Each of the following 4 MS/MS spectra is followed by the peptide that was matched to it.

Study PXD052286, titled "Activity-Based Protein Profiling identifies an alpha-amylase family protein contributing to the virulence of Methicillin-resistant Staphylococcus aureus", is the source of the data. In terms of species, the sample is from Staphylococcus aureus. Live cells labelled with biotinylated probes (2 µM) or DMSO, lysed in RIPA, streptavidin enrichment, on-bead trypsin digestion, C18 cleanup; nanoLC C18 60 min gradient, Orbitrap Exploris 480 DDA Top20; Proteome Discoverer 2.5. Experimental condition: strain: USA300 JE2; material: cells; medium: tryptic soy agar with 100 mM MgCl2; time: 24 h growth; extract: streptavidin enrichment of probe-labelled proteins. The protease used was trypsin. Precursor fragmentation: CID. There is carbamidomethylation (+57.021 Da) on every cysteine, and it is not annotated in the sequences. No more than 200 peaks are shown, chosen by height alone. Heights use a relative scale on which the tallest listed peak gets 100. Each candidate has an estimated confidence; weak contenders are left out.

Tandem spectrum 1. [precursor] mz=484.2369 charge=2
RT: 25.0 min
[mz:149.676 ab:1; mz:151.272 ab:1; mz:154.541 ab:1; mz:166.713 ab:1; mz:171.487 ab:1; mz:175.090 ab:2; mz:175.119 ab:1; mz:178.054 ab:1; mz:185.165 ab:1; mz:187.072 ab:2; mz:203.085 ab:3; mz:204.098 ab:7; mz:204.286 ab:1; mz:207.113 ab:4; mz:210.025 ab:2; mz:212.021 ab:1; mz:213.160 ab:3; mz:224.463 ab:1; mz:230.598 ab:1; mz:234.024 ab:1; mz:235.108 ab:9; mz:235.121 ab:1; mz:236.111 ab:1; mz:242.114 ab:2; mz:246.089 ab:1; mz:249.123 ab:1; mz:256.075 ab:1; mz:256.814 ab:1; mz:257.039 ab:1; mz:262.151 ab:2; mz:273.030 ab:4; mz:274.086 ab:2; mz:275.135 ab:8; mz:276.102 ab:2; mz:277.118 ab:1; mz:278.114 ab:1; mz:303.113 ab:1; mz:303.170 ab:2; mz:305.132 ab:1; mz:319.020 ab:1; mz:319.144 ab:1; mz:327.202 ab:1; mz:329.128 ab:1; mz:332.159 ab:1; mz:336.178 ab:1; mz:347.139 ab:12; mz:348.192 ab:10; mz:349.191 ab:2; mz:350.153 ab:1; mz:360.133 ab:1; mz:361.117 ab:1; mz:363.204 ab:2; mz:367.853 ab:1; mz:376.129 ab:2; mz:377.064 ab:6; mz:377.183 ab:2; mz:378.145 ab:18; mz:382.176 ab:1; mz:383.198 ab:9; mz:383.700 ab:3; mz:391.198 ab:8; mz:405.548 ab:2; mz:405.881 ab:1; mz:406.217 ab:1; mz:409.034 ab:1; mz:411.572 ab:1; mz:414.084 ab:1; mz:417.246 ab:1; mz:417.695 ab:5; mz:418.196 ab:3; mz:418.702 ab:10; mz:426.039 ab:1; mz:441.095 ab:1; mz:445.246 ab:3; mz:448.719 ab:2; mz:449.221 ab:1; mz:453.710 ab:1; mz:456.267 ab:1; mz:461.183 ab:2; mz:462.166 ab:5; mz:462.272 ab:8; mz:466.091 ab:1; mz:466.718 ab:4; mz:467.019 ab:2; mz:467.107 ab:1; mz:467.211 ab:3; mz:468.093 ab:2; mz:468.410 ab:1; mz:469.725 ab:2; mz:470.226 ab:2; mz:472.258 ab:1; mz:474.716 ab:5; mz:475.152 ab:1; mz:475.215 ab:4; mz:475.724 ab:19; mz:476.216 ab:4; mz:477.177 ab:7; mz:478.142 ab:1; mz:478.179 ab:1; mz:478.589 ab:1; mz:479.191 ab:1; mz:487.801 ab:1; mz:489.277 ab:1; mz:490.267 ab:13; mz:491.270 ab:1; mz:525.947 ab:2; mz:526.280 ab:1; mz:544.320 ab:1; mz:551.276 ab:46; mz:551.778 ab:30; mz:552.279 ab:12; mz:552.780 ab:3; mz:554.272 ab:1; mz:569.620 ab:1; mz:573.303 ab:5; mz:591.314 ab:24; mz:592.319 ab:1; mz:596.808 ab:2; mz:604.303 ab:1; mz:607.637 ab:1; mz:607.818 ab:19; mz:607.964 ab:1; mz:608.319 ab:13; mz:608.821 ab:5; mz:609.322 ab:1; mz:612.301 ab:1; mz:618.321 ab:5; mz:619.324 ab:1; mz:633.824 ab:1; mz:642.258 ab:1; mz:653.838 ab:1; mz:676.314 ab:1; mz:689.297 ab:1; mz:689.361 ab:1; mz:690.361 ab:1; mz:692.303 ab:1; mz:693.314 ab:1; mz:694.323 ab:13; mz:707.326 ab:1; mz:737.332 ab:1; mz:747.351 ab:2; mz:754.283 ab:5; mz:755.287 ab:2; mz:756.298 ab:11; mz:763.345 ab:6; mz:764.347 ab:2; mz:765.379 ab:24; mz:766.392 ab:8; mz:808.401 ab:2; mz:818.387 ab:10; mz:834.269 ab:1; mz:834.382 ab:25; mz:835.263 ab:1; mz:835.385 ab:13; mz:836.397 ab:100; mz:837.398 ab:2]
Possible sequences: {"AMFENLSR": 0.90}
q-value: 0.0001
Fragment matches: a2 at 175.090; y1 at 175.119; b2 at 203.085; y2 at 262.151; b3 at 350.153; y6(2+) at 383.198; y6(2+) iso1 at 383.700; y7(2+) at 448.719; y7(2+) iso1 at 449.221; b4-H2O at 461.183; precursor-NH3(2+) at 475.724; b4 at 479.191; y4 at 489.277; y5 at 618.321; y5 iso1 at 619.324; b6-NH3 at 689.297

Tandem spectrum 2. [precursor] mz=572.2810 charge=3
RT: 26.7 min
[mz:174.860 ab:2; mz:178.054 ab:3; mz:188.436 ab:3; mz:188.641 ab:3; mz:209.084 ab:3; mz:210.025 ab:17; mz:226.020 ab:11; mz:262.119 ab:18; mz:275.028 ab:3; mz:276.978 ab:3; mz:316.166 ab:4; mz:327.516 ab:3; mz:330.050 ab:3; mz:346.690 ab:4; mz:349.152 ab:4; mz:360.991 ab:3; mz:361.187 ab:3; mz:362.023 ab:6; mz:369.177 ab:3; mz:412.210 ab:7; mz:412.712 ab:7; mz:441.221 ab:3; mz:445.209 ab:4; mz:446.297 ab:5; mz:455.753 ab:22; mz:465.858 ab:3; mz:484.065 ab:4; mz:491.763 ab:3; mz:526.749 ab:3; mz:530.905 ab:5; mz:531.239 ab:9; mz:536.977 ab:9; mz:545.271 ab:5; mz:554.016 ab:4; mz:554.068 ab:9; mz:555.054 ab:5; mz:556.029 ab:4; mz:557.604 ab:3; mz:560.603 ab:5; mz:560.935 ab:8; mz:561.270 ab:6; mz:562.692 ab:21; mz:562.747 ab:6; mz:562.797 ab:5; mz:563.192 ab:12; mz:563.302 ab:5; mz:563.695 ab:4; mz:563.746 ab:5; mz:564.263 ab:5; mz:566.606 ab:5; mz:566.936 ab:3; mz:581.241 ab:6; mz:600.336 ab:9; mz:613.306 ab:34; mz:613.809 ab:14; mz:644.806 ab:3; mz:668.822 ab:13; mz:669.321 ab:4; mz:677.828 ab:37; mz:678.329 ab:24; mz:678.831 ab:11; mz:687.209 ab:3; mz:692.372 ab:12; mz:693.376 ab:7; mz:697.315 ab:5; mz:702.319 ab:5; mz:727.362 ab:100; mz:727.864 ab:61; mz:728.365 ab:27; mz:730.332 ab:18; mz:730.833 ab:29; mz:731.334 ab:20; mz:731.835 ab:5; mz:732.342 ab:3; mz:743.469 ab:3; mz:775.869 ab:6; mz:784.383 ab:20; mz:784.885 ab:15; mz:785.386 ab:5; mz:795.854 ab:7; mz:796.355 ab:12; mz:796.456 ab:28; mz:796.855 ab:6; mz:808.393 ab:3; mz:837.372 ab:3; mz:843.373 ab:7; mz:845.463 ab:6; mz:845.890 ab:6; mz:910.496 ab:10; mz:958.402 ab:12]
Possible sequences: {"FNVENEHVEVEIEK": 0.90}
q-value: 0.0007
Fragment matches: b2 at 262.119; b3 at 361.187; y8(2+) at 491.763; precursor-NH3(3+) at 566.606; precursor-NH3(3+) iso1 at 566.936; y10(2+) at 613.306; y10(2+) iso1 at 613.809; y11-H2O(2+) at 668.822; y11-H2O(2+) iso1 at 669.321; y11(2+) at 677.828; y11(2+) iso1 at 678.329; y11(2+) iso2 at 678.831; y12(2+) at 727.362; y12(2+) iso1 at 727.864; y12(2+) iso2 at 728.365; y13(2+) at 784.383; y13(2+) iso1 at 784.885; y13(2+) iso2 at 785.386; y7 at 845.463

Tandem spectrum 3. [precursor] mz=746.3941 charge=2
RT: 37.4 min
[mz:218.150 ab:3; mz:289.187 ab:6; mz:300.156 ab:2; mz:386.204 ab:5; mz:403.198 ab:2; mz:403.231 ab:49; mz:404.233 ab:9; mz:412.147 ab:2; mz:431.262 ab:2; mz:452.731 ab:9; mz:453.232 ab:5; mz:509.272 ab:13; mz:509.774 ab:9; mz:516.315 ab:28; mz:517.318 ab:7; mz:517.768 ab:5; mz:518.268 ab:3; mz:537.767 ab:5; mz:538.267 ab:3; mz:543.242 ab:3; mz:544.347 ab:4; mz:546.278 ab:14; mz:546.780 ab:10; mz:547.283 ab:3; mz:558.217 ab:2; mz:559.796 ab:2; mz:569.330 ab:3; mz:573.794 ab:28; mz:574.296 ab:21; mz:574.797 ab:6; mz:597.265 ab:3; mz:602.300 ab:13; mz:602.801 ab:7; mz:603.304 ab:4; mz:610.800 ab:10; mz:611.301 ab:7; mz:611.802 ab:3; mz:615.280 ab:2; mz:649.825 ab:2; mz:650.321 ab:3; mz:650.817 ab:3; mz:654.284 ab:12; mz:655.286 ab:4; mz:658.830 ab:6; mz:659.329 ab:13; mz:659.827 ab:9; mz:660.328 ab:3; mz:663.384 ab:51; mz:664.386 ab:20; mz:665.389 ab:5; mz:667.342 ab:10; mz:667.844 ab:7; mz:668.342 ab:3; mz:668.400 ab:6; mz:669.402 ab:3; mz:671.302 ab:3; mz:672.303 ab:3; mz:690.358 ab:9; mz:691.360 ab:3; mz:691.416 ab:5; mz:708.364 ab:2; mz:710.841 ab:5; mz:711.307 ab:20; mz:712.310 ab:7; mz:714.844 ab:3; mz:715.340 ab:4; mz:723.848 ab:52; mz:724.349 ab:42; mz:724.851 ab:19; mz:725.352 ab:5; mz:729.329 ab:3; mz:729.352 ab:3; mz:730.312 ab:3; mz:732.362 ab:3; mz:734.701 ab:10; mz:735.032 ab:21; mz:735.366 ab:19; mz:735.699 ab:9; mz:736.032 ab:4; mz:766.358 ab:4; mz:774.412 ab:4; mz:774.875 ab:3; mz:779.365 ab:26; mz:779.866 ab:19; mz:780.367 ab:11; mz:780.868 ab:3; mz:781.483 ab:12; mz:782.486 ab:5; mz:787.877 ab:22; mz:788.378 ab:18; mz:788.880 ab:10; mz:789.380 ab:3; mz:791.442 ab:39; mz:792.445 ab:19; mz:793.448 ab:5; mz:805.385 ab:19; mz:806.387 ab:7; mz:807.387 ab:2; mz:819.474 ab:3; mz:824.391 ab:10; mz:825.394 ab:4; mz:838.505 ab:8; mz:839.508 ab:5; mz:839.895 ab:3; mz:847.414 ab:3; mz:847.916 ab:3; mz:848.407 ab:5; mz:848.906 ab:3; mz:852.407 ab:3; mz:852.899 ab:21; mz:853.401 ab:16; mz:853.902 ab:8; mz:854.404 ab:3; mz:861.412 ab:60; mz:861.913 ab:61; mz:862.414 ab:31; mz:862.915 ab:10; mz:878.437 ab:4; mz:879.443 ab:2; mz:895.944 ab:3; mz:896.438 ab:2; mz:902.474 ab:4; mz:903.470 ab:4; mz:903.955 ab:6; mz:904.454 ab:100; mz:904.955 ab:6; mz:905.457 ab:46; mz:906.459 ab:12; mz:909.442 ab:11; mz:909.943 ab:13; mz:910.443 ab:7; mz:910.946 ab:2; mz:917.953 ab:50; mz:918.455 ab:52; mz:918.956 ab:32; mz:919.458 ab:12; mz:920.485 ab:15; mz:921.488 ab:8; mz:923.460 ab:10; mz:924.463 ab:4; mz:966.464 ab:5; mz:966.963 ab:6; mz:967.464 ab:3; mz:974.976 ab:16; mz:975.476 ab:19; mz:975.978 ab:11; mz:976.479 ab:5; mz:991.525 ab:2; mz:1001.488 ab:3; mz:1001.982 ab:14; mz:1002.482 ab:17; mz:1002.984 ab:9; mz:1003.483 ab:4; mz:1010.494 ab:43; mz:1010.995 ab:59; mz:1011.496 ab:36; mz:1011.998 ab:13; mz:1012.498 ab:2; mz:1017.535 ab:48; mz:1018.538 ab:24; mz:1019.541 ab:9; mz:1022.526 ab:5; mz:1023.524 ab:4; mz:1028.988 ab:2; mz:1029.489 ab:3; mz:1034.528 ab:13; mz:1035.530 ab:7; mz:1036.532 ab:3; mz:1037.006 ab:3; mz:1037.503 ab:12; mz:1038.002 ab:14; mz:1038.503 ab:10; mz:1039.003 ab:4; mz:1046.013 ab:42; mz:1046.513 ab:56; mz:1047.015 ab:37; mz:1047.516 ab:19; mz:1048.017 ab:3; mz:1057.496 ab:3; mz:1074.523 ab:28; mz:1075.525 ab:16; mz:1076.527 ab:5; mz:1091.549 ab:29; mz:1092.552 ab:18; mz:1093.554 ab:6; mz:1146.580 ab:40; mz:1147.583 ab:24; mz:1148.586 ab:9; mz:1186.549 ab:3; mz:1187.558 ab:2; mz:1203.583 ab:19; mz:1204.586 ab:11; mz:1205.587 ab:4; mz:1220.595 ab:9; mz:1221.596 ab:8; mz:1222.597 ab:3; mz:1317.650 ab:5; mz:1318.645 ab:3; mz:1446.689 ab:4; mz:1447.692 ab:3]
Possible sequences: {"GIEGLVVIGGDGSYR": 0.90}
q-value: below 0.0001
Fragment matches: b3 at 300.156; y11-NH3(2+) at 559.796; b6 at 569.330; y5 at 597.265; y6 at 654.284; y6 iso1 at 655.286; b7 at 668.400; b7 iso1 at 669.402; y7 at 711.307; y7 iso1 at 712.310; b8 at 781.483; b8 iso1 at 782.486; y8 at 824.391; y8 iso1 at 825.394; b9 at 838.505; b9 iso1 at 839.508; y9 at 923.460; y9 iso1 at 924.463; y10 at 1022.526; y10 iso1 at 1023.524

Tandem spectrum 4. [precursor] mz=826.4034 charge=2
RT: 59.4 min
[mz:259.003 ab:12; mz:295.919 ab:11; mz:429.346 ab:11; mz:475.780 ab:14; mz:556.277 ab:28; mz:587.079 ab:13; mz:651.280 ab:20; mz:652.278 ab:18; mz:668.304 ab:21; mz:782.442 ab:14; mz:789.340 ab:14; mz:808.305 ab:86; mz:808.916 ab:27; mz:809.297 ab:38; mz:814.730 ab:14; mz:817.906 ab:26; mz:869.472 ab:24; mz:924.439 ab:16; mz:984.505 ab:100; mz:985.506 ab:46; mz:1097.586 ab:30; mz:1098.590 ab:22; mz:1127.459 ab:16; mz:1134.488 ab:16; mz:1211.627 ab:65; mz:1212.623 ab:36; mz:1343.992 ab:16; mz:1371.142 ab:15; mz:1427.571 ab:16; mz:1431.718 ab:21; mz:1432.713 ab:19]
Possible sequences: {"GYGYNIDSLLDFFK": 0.99}
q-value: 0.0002
Fragment matches: y4 at 556.277; b6-NH3 at 651.280; b6 at 668.304; y6 at 782.442; y7 at 869.472; y8 at 984.505; y8 iso1 at 985.506; y9 at 1097.586; y9 iso1 at 1098.590; y10 at 1211.627; y10 iso1 at 1212.623; y12 at 1431.718; y12 iso1 at 1432.713